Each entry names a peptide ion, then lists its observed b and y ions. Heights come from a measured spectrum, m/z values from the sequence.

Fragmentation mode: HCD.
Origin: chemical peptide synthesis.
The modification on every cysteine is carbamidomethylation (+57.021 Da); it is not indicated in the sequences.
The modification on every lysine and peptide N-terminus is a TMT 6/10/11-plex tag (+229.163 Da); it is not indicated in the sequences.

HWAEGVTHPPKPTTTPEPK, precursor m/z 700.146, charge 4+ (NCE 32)
237.168 5 y2(2+)
277.158 8 b2(2+)
312.676 5 b3(2+)
350.216 1 y4(2+)
367.229 37 b1
376.276 18 y1
377.198 6 b4(2+)
383.200 2 b8(3+)
405.708 26 b5(2+)
455.243 2 b6(2+)
473.328 100 y2
505.766 1 b7(2+)
550.999 8 y11(3+)
553.308 20 b2
566.988 1 b11(3+)
574.296 3 b8(2+)
602.371 5 y3
624.346 18 b3
663.391 2 y14(3+)
699.424 41 y4
700.386 81 b15(3+)
725.412 4 y16(3+)
728.942 8 y9(2+)
753.388 20 b4
777.469 16 y10(2+)
800.472 6 y5
810.410 36 b5
825.995 31 y11(2+)
894.525 1 y12(2+)
901.519 3 y6
909.478 26 b6
1002.567 3 y7
1010.526 17 b7
1098.602 1 b16(2+)
1099.620 15 y8
1147.585 5 b8
1244.637 1 b9
1456.878 1 y9

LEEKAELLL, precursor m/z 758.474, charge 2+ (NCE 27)
245.186 1 y2
343.254 7 b1
472.297 5 b2
479.802 4 b4(2+)
515.321 5 b5(2+)
579.842 30 b6(2+)
601.339 4 b3
636.384 54 b7(2+)
692.926 100 b8(2+)
915.608 3 y6
1044.650 4 y7
1158.677 1 b6
1173.693 4 y8
1271.761 1 b7

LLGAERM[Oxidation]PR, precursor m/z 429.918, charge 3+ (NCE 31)
136.589 2 y2(2+)
175.119 35 y1
272.172 34 y2
288.158 14 y4(2+)
343.254 68 b1
416.708 3 y7(2+)
419.207 8 y3
435.274 47 b6(2+)
456.338 34 b2
473.250 5 y8(2+)
508.792 13 b7(2+)
513.360 100 b3
557.318 11 b8(2+)
584.397 55 b4
713.440 36 b5

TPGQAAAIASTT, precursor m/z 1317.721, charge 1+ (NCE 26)
331.218 17 b1
485.292 3 b3
613.351 14 b4
684.388 20 b5
755.425 31 b6
826.462 54 b7
939.546 100 b8
987.511 70 y11
1010.583 66 b9
1097.615 37 b10
1198.663 30 b11